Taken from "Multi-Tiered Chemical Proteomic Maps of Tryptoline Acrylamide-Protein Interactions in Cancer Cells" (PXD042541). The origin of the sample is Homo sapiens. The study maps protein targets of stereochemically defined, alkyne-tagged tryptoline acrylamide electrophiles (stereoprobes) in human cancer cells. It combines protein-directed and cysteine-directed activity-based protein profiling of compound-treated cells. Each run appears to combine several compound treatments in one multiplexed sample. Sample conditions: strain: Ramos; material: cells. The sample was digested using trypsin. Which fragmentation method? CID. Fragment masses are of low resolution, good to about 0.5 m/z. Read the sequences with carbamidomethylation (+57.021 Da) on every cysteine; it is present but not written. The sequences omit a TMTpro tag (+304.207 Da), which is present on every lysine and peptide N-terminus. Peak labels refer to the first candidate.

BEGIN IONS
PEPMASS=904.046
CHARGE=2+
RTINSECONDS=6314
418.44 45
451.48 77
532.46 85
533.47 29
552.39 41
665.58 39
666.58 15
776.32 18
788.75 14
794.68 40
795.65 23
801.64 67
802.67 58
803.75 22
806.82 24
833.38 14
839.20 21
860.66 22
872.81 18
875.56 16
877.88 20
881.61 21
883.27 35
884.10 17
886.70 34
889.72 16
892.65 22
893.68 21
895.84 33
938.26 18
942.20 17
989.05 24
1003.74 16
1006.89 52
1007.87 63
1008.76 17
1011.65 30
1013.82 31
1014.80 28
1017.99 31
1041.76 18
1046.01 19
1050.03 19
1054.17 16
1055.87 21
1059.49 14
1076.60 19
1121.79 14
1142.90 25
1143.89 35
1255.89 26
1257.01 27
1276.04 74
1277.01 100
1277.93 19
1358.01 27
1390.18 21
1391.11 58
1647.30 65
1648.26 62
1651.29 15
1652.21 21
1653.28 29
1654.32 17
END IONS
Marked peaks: 451.48 = y1, 552.39 = y2, 665.58 = y3, 794.68 = y4, 893.68 = y5, 1006.89 = y6, 1121.79 = y7, 1276.04 = y9, 418.44 = b1, 532.46 = b2, 801.64 = b5, 1013.82 = b7, 1142.90 = b8, 1255.89 = b9, 533.47 = b2 isotope, 666.58 = y3 isotope, 795.65 = y4 isotope
Top hit: LNPGDIVELTK, probability 0.99
Formula: C69[13C]14H141N15[15N]4O24
Calculated monoisotopic mass: 1806.0748 Da
Matched intensity: 35%
Bond coverage: 9 of 10
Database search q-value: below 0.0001
Source protein: Proto-oncogene vav (VAV1, P15498)
Protein positions: 619-629
Taxon: Homo sapiens
Order taken from the database: P3-G4